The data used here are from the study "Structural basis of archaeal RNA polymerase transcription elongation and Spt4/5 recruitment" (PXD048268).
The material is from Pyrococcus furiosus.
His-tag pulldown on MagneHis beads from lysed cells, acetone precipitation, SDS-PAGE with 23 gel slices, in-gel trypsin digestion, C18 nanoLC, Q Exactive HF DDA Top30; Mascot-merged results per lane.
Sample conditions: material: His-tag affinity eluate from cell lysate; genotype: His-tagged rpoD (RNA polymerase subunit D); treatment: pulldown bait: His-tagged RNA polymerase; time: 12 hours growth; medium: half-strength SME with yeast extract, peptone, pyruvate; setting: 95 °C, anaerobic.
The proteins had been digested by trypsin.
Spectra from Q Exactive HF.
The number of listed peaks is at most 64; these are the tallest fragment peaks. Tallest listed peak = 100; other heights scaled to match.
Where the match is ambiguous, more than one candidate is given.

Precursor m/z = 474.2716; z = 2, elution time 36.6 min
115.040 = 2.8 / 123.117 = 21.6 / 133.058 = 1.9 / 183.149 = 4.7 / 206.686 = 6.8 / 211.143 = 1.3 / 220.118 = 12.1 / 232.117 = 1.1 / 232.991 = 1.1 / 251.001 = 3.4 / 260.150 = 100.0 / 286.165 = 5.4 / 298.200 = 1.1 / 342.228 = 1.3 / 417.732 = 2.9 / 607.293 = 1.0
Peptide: LPIQMAFK (good, 90%)
PTMs: none
Formula: C45H74N10O10S
Mass error: -2.5 ppm
Share of listed intensity explained: 6%
Backbone bonds with an ion: 2 of 7
Protein: Cell division protein FtsZ 1 (ftsZ1, Q8TZK3)
Residues: 206-213
Organism: Pyrococcus furiosus
Residues the ladder does not order: I3-K8
Interpreted peaks: {"a2": 183.149, "y7++": 417.732, "b2": 211.143, "y5-NH3": 607.293}